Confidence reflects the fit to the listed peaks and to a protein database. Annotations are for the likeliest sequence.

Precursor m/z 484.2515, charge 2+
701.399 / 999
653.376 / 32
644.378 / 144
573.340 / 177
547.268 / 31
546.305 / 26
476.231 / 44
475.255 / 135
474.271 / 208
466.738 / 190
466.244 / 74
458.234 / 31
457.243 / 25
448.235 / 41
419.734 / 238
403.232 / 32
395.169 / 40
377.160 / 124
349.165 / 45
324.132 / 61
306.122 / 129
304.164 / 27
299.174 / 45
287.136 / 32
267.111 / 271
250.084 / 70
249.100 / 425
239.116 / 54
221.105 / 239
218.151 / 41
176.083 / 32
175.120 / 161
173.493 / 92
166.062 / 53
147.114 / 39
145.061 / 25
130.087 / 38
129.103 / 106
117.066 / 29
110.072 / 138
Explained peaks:
mz,ion
175.120,y1 +R
304.164,y2 +E
403.232,y3 +V
474.271,y4 +A
573.340,y5 +V
644.378,y6 +A
701.399,y7 +G
419.734,y8 2+ +H
267.111,b2 +EH
324.132,b3 +G
395.169,b4 +A
287.136,y2-NH3
457.243,y4-NH3
249.100,b2-H2O
306.122,b3-H2O
377.160,b4-H2O
476.231,b5-H2O
547.268,b6-H2O
239.116,a2
299.174,int. GAVA
110.072,H immonium
Candidates: {"EHGAVAVER": "99%"}
Modified residues: none | Elemental formula: C40H66N14O14 | Mass error: +0.2 ppm | Protein: NSFL1 cofactor p47 (NSFL1C, Q9UNZ2) | Precursor neutral mass: 966.488 Da | Residues whose order the peaks leave open: none

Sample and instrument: The sample is from Homo sapiens. Experimental condition: material: immortalized podocytes, streptavidin pulldown; treatment: BioID bait Rac1; genotype: wild type. The peptides come from proteins digested with trypsin. The instrument in this experiment was Orbitrap Fusion.